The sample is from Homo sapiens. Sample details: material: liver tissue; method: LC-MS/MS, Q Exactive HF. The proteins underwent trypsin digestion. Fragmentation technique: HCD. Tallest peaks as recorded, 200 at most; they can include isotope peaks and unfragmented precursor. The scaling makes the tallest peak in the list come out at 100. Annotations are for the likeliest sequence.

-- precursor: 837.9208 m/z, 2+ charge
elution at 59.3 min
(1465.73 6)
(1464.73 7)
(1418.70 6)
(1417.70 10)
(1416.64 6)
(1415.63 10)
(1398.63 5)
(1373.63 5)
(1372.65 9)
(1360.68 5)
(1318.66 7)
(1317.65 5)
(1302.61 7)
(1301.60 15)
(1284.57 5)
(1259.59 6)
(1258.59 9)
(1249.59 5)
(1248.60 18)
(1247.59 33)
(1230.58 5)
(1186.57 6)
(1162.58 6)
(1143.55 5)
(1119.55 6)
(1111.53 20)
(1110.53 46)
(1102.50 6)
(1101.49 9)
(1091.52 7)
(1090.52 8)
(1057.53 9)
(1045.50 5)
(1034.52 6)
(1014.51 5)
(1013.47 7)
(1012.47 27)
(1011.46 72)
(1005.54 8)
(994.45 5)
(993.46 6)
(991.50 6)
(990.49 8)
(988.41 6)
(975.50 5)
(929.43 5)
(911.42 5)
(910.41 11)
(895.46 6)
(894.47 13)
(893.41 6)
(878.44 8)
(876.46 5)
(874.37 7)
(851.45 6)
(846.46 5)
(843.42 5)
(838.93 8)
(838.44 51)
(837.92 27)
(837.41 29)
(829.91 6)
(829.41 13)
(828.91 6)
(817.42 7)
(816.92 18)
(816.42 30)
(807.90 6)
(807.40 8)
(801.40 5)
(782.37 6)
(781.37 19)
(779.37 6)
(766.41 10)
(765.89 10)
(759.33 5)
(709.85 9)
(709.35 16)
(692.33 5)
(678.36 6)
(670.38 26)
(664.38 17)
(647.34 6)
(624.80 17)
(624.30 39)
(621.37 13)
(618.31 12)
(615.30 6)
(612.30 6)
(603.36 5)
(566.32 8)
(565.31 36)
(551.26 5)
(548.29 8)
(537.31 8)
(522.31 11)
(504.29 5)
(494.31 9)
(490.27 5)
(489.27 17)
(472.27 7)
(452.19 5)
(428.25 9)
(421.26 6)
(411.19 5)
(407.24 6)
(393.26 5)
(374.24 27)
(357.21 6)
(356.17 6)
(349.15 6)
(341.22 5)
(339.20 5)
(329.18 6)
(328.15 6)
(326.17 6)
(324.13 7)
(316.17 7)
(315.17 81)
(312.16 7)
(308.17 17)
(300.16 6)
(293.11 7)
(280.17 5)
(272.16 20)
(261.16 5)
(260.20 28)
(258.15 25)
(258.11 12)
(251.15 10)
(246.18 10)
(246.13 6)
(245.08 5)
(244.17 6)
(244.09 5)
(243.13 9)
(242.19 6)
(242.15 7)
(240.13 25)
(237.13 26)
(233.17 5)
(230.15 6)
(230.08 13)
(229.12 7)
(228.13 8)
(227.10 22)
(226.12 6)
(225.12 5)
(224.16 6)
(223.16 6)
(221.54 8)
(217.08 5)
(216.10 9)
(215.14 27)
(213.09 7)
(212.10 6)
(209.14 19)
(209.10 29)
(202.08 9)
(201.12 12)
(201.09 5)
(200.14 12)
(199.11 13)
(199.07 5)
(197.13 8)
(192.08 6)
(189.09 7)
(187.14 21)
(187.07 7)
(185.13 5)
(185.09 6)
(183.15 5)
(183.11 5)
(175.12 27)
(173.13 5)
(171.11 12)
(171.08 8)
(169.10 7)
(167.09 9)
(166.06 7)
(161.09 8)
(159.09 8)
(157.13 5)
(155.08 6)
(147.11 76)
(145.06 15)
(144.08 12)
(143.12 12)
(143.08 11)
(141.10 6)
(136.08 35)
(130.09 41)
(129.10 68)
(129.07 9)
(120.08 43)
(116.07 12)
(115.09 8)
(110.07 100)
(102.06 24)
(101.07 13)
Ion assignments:
mz,ion
147.11,y1 +K
260.20,y2 +L
374.24,y3 +N
489.27,y4 +D
618.31,y5 +E
781.37,y6 +Y
910.41,y7 +E
1011.46,y8 +T
1110.53,y9 +V
1247.59,y10 +H
624.30,y10^2
1360.68,y11 +L
1417.70,y12 +G
709.35,y12^2
765.89,y13^2 +I
145.06,b1 +[+43.0058]-T
258.15,b2 +I
315.17,b3 +G
428.25,b4 +L
565.31,b5 +H
664.38,b6 +V
894.47,b8 +TE
1057.53,b9 +Y
1186.57,b10 +E
1301.60,b11 +D
1415.63,b12 +N
129.10,y1-18
130.09,y1-17
242.19,y2-18
357.21,y3-17
993.46,y8-18
994.45,y8-17
615.30,y10-18^2
240.13,b2-18
876.46,b8-18
1398.63,b12-17
230.15,a2
537.31,a5
829.41,precursor-17^2
837.92,precursor^2
143.12,int IG-28
171.11,int IG
173.13,int VT-28
183.11,int VT-18
200.14,int NL-28
201.12,int VT
202.08,int DN-28
209.14,int HV-28
217.08,int ED-28
223.16,int LH-28
228.13,int NL
230.08,int DN
237.13,int HV
245.08,int ED
251.15,int LH
293.11,int EY
308.17,int GLH
407.24,int GLHV
421.26,int IGLH
102.06,imm. E
110.07,imm. H
136.08,imm. Y
316.17,b3 iso1
490.27,y4 iso1
566.32,b5 iso1
624.80,y10^2 iso1
782.37,y6 iso1
829.91,precursor-17^2 iso1
911.42,y7 iso1
1012.47,y8 iso1
1013.47,y8 iso2
1111.53,y9 iso1
1248.60,y10 iso1
1249.59,y10 iso2
1302.61,b11 iso1
1416.64,b12 iso1
1418.70,y12 iso1
Putative peptide: [+43.0058]-TIGLHVTEYEDNLK
Confidence: very strong
Theoretical neutral mass: 1673.8261 Da; Intensity explained: 56%; Organism: Homo sapiens; Observed mass: 1673.827 Da; Residues whose order the peaks leave open: none